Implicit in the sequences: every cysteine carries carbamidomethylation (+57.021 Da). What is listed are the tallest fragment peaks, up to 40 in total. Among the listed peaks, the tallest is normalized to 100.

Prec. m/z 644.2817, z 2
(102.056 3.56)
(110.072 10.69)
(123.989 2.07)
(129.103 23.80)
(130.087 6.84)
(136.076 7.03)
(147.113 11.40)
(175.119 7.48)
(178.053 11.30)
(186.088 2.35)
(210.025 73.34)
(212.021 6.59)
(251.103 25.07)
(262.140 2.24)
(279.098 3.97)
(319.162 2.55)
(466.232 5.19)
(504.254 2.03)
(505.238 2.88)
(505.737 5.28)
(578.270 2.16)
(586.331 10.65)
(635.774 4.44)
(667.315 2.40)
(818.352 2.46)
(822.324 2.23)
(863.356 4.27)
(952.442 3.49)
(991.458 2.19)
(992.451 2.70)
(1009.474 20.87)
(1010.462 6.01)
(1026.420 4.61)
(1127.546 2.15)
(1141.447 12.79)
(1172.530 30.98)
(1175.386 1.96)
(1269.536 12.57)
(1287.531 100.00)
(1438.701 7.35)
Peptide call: DYGSNREFGDK, 0.99
Chemical formula: C54H78N16O21
Monoisotopic mass: 1286.5527 Da
Protein match: Cyst specific protein CSP 21, putative (ACA1_075240, L8HFK9)
Protein positions: 108-118
Organism: Acanthamoeba castellanii
Order not fixed by the main ion series: S4-E7
Peak annotations:
102.06: immonium E
129.10: y1-18
130.09: y1-17
136.08: immonium Y
147.11: y1
251.10: a2
262.14: y2
279.10: b2
319.16: y3
466.23: y4
505.24: y9^2+
635.77: prec-17^2+
822.32: b7
952.44: y8
991.46: y9-18
992.45: y9-17
1009.47: y9
1026.42: b9
1141.45: b10
1172.53: y10

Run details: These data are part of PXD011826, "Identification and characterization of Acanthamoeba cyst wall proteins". Sample: Acanthamoeba castellanii str. Neff. Conditions of this sample: strain: Neff; material: purified mature cyst walls. enzyme=trypsin.